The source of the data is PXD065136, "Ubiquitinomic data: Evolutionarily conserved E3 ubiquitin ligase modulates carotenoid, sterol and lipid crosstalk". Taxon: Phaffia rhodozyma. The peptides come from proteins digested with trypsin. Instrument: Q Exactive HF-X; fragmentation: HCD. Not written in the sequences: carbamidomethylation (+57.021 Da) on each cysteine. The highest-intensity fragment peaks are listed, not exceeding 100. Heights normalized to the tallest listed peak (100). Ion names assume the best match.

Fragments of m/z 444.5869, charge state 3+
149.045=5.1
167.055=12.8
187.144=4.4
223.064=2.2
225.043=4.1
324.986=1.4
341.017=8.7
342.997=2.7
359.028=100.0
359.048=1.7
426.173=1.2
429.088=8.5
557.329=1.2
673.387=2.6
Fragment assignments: no assignments
Candidate sequences:
#1 LIHSQKPFFSK (toss-up, 60%)
Measured neutral mass: 1330.739 Da